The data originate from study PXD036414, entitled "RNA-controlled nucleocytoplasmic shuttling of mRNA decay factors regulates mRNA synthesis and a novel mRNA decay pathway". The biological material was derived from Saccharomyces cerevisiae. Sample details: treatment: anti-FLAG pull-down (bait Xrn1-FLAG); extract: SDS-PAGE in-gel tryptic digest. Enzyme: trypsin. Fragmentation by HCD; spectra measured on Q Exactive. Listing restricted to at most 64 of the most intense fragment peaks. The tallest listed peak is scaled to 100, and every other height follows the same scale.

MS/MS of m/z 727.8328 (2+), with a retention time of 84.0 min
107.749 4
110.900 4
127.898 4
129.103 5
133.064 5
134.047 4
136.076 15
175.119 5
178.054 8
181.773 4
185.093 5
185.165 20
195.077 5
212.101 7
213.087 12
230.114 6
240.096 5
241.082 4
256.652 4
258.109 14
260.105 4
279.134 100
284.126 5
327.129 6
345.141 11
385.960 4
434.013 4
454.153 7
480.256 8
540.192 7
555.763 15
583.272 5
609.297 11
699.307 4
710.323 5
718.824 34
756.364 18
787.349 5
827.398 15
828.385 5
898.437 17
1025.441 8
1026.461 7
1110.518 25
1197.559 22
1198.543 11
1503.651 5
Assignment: QESPDAAFETGFR
Probability: 0.99
Calculated monoisotopic mass: 1453.6474 Da; From protein: RNA polymerase-associated protein LEO1 (LEO1, P38439); Precursor neutral mass: 1453.651 Da; Order not fixed by the main ion series: Q1-E2, P4-D5, T10-F12
Fragment matches:
107.749 4 unknown
110.900 4 unknown
127.898 4 unknown
129.103 5 unknown
133.064 5 unknown
134.047 4 unknown
136.076 15 unknown
175.119 5 y1
178.054 8 unknown
181.773 4 unknown
185.093 5 SP internal
185.165 20 unknown
195.077 5 unknown
212.101 7 unknown
213.087 12 PD internal
230.114 6 a2
240.096 5 b2-H2O
241.082 4 b2-NH3
256.652 4 unknown
258.109 14 b2
260.105 4 unknown
279.134 100 unknown
284.126 5 PDA internal
327.129 6 b3-H2O
345.141 11 b3
385.960 4 unknown
434.013 4 unknown
454.153 7 unknown
480.256 8 y4
540.192 7 b5-NH3
555.763 15 y10++
583.272 5 unknown
609.297 11 y5
699.307 4 unknown
710.323 5 unknown
718.824 34 parent-H2O++
756.364 18 y6
787.349 5 unknown
827.398 15 y7
828.385 5 unknown
898.437 17 y8
1025.441 8 unknown
1026.461 7 unknown
1110.518 25 y10
1197.559 22 y11
1198.543 11 unknown
1503.651 5 unknown